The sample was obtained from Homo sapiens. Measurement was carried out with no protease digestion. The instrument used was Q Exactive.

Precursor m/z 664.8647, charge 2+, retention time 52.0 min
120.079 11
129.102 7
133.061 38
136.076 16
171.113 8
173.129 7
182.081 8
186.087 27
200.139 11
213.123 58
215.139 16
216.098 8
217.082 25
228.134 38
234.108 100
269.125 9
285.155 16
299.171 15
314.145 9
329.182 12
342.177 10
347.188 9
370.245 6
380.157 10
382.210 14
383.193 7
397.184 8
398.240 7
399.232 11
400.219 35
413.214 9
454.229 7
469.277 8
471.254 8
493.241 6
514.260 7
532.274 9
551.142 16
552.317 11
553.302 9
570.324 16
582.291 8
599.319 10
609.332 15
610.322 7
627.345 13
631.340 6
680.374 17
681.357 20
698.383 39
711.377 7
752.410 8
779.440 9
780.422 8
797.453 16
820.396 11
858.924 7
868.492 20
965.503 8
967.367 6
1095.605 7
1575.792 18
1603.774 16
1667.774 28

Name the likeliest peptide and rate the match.
VQNATLAVANITN
Match probability: 0.99

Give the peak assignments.
y1+ 133.061; y2+ 234.108; y3+ 347.188; y5+ 532.274; y6+ 631.340; b2+ 228.134; b3+ 342.177; b4+ 413.214; b5+ 514.260; b6+ 627.345; b7+ 698.383; b8+ 797.453; b9+ 868.492; b11+ 1095.605; y2-H2O+ 216.098; y2-NH3+ 217.082; y3-H2O+ 329.182; b6-H2O+ 609.332; b6-NH3+ 610.322; b7-H2O+ 680.374; b7-NH3+ 681.357; b8-H2O+ 779.440; b8-NH3+ 780.422; b10-NH3+ 965.503; a2+ 200.139; internal AV 171.113; internal NA 186.087; internal TL 215.139; internal VAN 285.155; internal ANI 299.171; internal QNA 314.145; internal VANI 398.240; internal NATL 400.219